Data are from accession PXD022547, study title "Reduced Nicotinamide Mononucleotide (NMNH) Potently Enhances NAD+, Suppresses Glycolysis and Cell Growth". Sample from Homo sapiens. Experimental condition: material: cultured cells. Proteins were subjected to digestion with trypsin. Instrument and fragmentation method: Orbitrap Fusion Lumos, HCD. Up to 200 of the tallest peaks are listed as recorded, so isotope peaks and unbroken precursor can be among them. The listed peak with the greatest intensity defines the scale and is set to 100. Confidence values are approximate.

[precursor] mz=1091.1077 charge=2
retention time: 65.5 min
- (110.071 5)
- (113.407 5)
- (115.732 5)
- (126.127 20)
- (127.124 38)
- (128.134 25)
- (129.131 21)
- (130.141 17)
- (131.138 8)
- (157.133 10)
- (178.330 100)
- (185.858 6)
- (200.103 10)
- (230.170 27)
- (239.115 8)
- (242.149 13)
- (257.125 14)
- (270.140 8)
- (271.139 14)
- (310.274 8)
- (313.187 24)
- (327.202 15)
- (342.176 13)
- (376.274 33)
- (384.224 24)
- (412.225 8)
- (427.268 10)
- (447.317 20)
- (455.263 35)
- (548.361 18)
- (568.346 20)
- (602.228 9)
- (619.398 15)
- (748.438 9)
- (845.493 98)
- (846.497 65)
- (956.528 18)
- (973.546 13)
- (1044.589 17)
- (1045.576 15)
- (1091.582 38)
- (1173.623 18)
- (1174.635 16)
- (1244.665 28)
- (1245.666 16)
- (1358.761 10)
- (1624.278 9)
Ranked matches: {"ALQAAIQQLAEAQPEATAK[+229.1629]": "99%"}
PTMs: a TMT 6/10/11-plex tag on K19
Formula: C92[13C]4H162N25[15N]O31
Mass error: +0.2 ppm
Backbone bonds with an ion: 14 of 18
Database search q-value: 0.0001
From protein: Stalled ribosome sensor GCN1 (GCN1, Q92616)
Organism: Homo sapiens
Measured neutral mass: 2180.201 Da
Order not shown by the fragments: A1-Q3, Q7-L9
Peaks accounted for:
y1	376.274
y2	447.317
y3	548.361
y4	619.398
y5	748.438
y6	845.493
y7	973.546
y8	1044.589
y9	1173.623
y10	1244.665
b3	313.187
b4	384.224
b5	455.263
b6	568.346
y7-NH3	956.528
a2	157.133
a5	427.268
int. QA	200.103
int. LQ	242.149
int. QQ	257.125
int. QAA	271.139
tag ion	230.170
reporter	126.127
reporter	127.124
reporter	128.134
reporter	129.131
reporter	130.141
reporter	131.138
y6 13C	846.497
y9 13C	1174.635
y10 13C	1245.666